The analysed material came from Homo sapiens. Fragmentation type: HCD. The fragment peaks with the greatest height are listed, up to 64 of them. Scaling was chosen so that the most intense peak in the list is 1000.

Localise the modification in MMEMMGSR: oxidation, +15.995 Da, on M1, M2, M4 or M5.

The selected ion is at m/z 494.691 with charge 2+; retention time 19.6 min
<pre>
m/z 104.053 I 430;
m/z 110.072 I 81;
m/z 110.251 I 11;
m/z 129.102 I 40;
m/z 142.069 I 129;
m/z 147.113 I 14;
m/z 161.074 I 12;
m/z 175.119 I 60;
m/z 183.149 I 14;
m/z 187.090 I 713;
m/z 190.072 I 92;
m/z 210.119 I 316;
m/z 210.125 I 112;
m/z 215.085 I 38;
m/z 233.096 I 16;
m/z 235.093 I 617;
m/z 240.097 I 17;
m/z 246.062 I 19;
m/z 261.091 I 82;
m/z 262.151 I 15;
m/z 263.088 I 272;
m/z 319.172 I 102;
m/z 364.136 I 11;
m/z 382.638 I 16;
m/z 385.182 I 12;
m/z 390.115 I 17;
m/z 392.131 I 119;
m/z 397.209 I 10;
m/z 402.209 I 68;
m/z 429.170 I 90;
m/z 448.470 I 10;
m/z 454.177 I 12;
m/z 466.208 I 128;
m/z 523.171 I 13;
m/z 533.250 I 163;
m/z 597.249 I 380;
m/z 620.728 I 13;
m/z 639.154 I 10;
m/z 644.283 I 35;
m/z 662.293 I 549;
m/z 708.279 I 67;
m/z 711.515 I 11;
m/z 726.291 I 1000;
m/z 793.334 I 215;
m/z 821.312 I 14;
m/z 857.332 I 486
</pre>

The modified residue is M5: MMEMM[Oxidation]GSR. Placement on M5 fits y4+ at 466.208 and b4+ at 523.171; placement on M4 does not. Take b2+ at 263.088, y5+ at 597.249 and y6+ at 726.291: this evidence fits M5 and not M2. With the modification on M5 there is a fit to y5+ at 597.249, y6+ at 726.291 and y7+ at 857.332; with it on M1 there is not.

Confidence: firm
Peak identities: 175.12 y1+, 262.15 y2+, 319.17 y3+, 466.21 y4+, 597.25 y5+, 726.29 y6+, 857.33 y7+, 429.17 y7++, 263.09 b2+, 392.13 b3+, 523.17 b4+, 402.21 y4-CH4SO+, 533.25 y5-CH4SO+, 662.29 y6-CH4SO+, 708.28 y6-H2O+, 793.33 y7-CH4SO+, 235.09 a2+, 364.14 a3+, 233.10 int ME-CO, 261.09 int ME, 104.05 imm(M)